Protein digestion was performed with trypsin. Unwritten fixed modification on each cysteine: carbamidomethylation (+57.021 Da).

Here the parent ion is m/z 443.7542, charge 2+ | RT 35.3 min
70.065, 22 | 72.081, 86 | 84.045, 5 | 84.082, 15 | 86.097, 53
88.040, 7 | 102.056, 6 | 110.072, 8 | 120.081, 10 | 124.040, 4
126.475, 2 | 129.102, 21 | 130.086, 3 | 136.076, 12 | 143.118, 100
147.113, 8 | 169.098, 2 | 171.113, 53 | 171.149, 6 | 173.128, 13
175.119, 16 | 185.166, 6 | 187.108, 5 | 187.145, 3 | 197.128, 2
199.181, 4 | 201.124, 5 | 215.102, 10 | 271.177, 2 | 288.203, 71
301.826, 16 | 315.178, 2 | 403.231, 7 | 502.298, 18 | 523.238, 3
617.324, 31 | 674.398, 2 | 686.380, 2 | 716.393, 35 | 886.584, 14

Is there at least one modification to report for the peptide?
Negative.

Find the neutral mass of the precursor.
The calculation (m/z − 1.00728) × 2 returns 885.494 Da.

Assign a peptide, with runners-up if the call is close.
AVVDVDIR
Reliability: 99%

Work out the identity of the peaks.
72.08 -> V immonium, 86.10 -> L/I immonium, 88.04 -> D immonium, 143.12 -> a2, 171.11 -> b2, 175.12 -> y1, 187.11 -> internal VD-CO, 215.10 -> internal VD, 271.18 -> y2-NH3, 288.20 -> y2, 403.23 -> y3, 502.30 -> y4, 617.32 -> y5, 716.39 -> y6

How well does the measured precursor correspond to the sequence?
Computed m/z 443.7533, giving +2.1 ppm error.

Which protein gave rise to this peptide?
Phosphatidate phosphatase APP1 catalytic domain-containing protein (SMACR_12113, A0A8S8ZXT8), residues 149 to 156.

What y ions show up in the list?
y1, y2, y3, y4, y5 and y6.

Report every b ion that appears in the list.
b2.